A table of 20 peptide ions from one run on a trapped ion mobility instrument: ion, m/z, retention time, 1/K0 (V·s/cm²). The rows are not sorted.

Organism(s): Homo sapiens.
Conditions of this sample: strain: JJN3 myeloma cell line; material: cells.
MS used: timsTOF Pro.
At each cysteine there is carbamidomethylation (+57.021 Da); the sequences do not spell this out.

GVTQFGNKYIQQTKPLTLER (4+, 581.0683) RT 69.3 min; 1/K0 = 0.897
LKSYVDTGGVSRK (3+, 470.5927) RT 33.2 min; 1/K0 = 0.775
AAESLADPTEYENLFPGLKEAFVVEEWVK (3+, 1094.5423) RT 114.8 min; 1/K0 = 1.092
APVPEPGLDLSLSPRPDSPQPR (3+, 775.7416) RT 80.7 min; 1/K0 = 0.946
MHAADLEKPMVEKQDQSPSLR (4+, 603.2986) RT 51.9 min; 1/K0 = 0.868
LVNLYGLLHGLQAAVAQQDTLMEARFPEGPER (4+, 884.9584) RT 113.8 min; 1/K0 = 1.069
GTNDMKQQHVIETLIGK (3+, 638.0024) RT 64.2 min; 1/K0 = 0.838
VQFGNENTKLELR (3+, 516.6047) RT 58.7 min; 1/K0 = 0.767
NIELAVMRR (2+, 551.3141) RT 52.5 min; 1/K0 = 0.883
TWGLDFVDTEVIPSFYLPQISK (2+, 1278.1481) RT 116.1 min; 1/K0 = 1.325
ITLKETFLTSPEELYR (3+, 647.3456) RT 90.5 min; 1/K0 = 0.855
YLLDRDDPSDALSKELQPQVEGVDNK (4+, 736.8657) RT 86.7 min; 1/K0 = 0.809
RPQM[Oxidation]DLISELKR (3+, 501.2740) RT 49.3 min; 1/K0 = 0.780
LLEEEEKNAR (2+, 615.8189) RT 32.9 min; 1/K0 = 0.929
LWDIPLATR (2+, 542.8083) RT 89.7 min; 1/K0 = 0.851
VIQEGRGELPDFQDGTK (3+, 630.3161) RT 60.3 min; 1/K0 = 0.809
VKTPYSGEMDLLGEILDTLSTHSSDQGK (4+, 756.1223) RT 112.4 min; 1/K0 = 0.910
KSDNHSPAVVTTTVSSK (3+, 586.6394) RT 32.9 min; 1/K0 = 0.803
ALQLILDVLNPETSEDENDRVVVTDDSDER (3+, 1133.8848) RT 104.8 min; 1/K0 = 1.063
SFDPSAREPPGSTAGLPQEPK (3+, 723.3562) RT 60.2 min; 1/K0 = 0.845